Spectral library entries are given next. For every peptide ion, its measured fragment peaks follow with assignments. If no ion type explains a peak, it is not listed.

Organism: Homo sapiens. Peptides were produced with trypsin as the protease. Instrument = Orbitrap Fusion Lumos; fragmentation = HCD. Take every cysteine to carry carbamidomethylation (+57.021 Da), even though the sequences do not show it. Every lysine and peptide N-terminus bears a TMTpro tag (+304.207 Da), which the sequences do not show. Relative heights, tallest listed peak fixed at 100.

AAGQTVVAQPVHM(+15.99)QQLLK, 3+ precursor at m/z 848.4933
110.0713 32 (Imm-H) / 305.2141 16 (cleaved tag) / 376.2516 41 (b1) / 447.2885 28 (b2) / 451.3200 100 (y1) / 504.3106 12 (b3) / 564.4041 68 (y2) / 577.3546 44 (y7-CH4SO++)
609.3541 29 (y7++) / 609.8547 32 (y7++ iso1) / 632.3698 31 (b4) / 675.4149 30 (y9-CH4SO++) / 675.9164 37 (y9-CH4SO++ iso1) / 677.4884 45 (y3) / 707.4141 30 (y9++) / 707.9152 39 (y9++ iso1)
715.4055 22 (b5-H2O) / 732.4177 30 (b12++) / 733.4171 72 (b5) / 788.5228 11 (y4-NH3) / 804.4896 14 (a6) / 805.5468 28 (y4) / 805.9357 10 (b13++) / 806.4377 12 (b13++ iso1)
814.4719 10 (b6-H2O) / 827.1595 48 (p-CH4SO+++) / 832.4847 94 (b6) / 916.5799 25 (y5-NH3) / 931.5532 92 (b7) / 933.6057 41 (y5) / 933.9938 10 (b15++) / 934.4955 16 (b15++ iso1)
1002.5898 68 (b8) / 1016.6422 60 (y6-CH4SO) / 1080.6389 20 (y6) / 1102.6521 10 (a9) / 1130.6489 97 (b9) / 1153.6989 39 (y7-CH4SO) / 1217.7008 16 (y7) / 1326.7703 31 (b11)
1349.8220 51 (y9-CH4SO) / 1413.8199 24 (y9) / 1414.8230 30 (y9 iso1)
Reliability: 99%

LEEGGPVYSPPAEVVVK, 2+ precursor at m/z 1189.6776
136.0756 2 (Imm-Y) / 266.1494 6 (internal PPA) / 305.2140 13 (cleaved tag) / 390.3034 11 (a1) / 395.1920 14 (internal PPAE) / 397.2078 3 (internal PAEV) / 418.2984 36 (b1) / 451.3199 70 (y1)
494.2605 14 (internal PPAEV) / 519.3465 5 (a2) / 547.3412 28 (b2) / 550.3884 49 (y2) / 571.8591 6 (y8++) / 572.3600 8 (y8++ iso1) / 593.3289 15 (internal PPAEVV) / 648.3896 5 (a3)
649.4571 35 (y3) / 676.3837 29 (b3) / 733.4052 18 (b4) / 748.5253 17 (y4) / 762.4335 3 (a5) / 790.4267 46 (b5) / 877.5682 8 (y5) / 887.4795 8 (b6)
948.6047 6 (y6) / 958.5522 21 (a7) / 986.5481 56 (b7) / 1045.6575 16 (y7) / 1121.6145 14 (a8) / 1124.6985 4 (y8-H2O) / 1125.7039 5 (y8-H2O iso1) / 1142.7100 100 (y8)
1149.6112 47 (b8) / 1181.1724 7 (p-NH3++) / 1208.6478 9 (a9) / 1211.7336 2 (y9-H2O) / 1218.6331 23 (b9-H2O) / 1229.7433 24 (y9) / 1236.6439 60 (b9) / 1237.6469 61 (b9 iso1)
1333.7014 3 (b10) / 1392.8066 10 (y10) / 1393.8093 13 (y10 iso1) / 1588.9268 4 (y12) / 1630.8312 4 (b13) / 1631.8315 7 (b13 iso1) / 1702.9644 4 (y14) / 1703.9698 6 (y14 iso1)
1729.9005 4 (b14) / 1730.9000 6 (b14 iso1) / 1828.9631 4 (b15)
Reliability: 99%

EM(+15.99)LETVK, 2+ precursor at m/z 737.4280
305.2139 5 (cleaved tag) / 406.2620 3 (a1) / 434.2568 8 (b1) / 451.3200 16 (y1) / 517.2944 2 (b2-CH4SO) / 550.3876 5 (y2) / 581.2923 2 (b2) / 630.3779 3 (b3-CH4SO)
651.4359 7 (y3) / 694.3759 3 (b3) / 705.4283 100 (p-CH4SO++) / 759.4203 5 (b4-CH4SO) / 780.4786 4 (y4) / 823.4185 4 (b4) / 860.4688 4 (b5-CH4SO) / 893.5621 4 (y5)
924.4670 3 (b5) / 959.5369 5 (b6-CH4SO) / 976.5988 5 (y6-CH4SO) / 1005.5245 2 (b6-H2O) / 1023.5358 4 (b6) / 1040.5956 2 (y6)
Reliability: 99%

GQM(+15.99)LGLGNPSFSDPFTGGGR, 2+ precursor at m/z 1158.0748
175.1186 1 (y1) / 289.1616 1 (y3) / 305.2140 2 (cleaved tag) / 346.1828 3 (y4) / 362.2357 4 (b1) / 430.2038 1 (y5-NH3) / 447.2303 3 (y5) / 462.2997 3 (a2)
490.2944 6 (b2) / 534.2192 1 (internal PSFSD) / 573.3317 5 (b3-CH4SO) / 637.3300 3 (b3) / 673.3417 2 (y7-H2O) / 674.3254 4 (y7-NH3) / 686.4158 5 (b4-CH4SO) / 691.3515 100 (y7)
722.4191 1 (a4) / 743.4370 5 (b5-CH4SO) / 750.4139 3 (b4) / 806.3789 2 (y8) / 807.4357 3 (b5) / 856.5209 6 (b6-CH4SO) / 892.5239 1 (a6) / 893.4108 2 (y9)
913.5422 3 (b7-CH4SO) / 920.5194 5 (b6) / 977.5405 1 (b7) / 1027.5853 12 (b8-CH4SO) / 1040.4796 2 (y10) / 1063.5870 1 (a8) / 1091.5829 7 (b8) / 1126.0743 41 (p-CH4SO++)
1127.5096 1 (y11) / 1149.0667 1 (p-H2O++) / 1206.5514 1 (y12-H2O) / 1207.5377 1 (y12-NH3) / 1211.6711 2 (b10-CH4SO) / 1224.5637 15 (y12) / 1338.6083 3 (y13) / 1358.7394 1 (b11-CH4SO)
1395.6285 8 (y14) / 1508.7098 2 (y15) / 1560.7972 12 (b13-CH4SO) / 1565.7336 6 (y16) / 1624.7952 5 (b13) / 1678.8167 4 (y17) / 1761.8530 2 (y18-CH4SO)
Reliability: 99%

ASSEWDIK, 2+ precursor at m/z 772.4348
305.2143 19 (cleaved tag) / 348.2573 9 (a1) / 376.2518 31 (b1) / 451.3204 63 (y1) / 463.2838 12 (b2) / 550.3164 12 (b3) / 564.4045 59 (y2) / 651.3632 9 (a4)
679.3589 33 (b4) / 679.4318 18 (y3) / 763.4321 12 (p-H2O++) / 837.4421 7 (a5) / 865.4379 17 (b5) / 865.5104 22 (y4) / 980.4639 100 (b6) / 994.5530 7 (y5)
1081.5852 10 (y6) / 1093.5480 33 (b7) / 1168.6156 18 (y7)
Reliability: 99%

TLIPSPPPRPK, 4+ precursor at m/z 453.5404
157.0969 19 (internal PS-CO) / 167.0812 8 (internal PS-H2O) / 185.0917 8 (internal PS) / 300.1978 3 (y5+++) / 305.2142 4 (cleaved tag) / 332.5486 15 (y6+++) / 351.2143 2 (internal PPR) / 378.2668 4 (a1)
393.9096 2 (y8+++) / 401.2666 9 (y4++) / 406.2621 61 (b1) / 441.2798 6 (y5-NH3++) / 448.2669 1 (internal PPPR) / 449.7932 40 (y5++) / 451.3207 2 (y1) / 489.8066 5 (y6-NH3++)
491.3515 15 (a2) / 498.3196 57 (y6++) / 501.3353 17 (b2-H2O) / 519.3463 100 (b2) / 541.8357 26 (y7++) / 548.3729 8 (y2) / 581.3561 5 (y8-H2O++) / 590.3621 46 (y8++)
604.4355 8 (a3) / 632.3514 2 (internal PSPPPR) / 632.4304 27 (b3) / 801.5276 3 (y4) / 881.5530 2 (y5-NH3) / 898.5789 5 (y5) / 995.6335 4 (y6) / 1082.6620 2 (y7)
Reliability: 99%